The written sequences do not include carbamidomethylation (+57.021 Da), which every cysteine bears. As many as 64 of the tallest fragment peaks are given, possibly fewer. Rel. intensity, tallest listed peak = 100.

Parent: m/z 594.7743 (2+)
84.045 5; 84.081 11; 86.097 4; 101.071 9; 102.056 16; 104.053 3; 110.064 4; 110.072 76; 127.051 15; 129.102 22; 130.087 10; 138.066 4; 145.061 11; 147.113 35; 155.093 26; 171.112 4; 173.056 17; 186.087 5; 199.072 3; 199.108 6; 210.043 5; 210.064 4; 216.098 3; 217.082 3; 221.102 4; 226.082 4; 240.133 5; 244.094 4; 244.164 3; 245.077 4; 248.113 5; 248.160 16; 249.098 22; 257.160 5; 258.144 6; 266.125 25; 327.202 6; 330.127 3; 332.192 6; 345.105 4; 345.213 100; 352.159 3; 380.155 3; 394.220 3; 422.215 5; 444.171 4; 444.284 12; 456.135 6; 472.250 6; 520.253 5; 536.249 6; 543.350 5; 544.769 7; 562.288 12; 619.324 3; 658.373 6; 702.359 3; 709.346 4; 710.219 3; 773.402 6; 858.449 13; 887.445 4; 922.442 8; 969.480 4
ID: GDENDDVVPTK
Confidence in the match: 0.99
Modifications: none
Elemental formula: C48H77N13O22
Share of listed intensity explained: 45%
Cleavages seen: 9 of 10
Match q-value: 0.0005
Source protein: Prothymosin alpha (CELE_T24B8.3, Q22719)
Residues: 17-27
Measured neutral mass: 1187.534 Da
Order not fixed by the main ion series: G1-D2
Ions assigned: 84.045 is imm. E-H2O, 84.081 is imm. K-NH3, 102.056 is imm. E, 129.102 is y1-H2O, 130.087 is y1-NH3, 145.061 is a2, 147.113 is y1, 173.056 is b2, 248.160 is y2, 327.202 is y3-H2O, 330.127 is int. DDV, 345.105 is int. NDD, 345.213 is y3, 444.171 is int. NDDV, 444.284 is y4, 543.350 is y5, 658.373 is y6, 773.402 is y7, 887.445 is y8

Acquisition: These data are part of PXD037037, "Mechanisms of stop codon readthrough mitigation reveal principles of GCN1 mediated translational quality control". Species in the dataset: Caenorhabditis elegans and Homo sapiens. The study examines how metazoan cells clear proteins made by stop codon readthrough into the 3′UTR, involving the BAG6 chaperone complex and the ribosome collision sensor GCN1. Proteomics covers affinity pull-downs (GFP-Trap interactome and mRNA pull-down of a YFP reporter) from C. elegans and samples from human HEK293 cells. Digested with trypsin. Mass spectrometer: Q Exactive HF. Fragmentation method: HCD.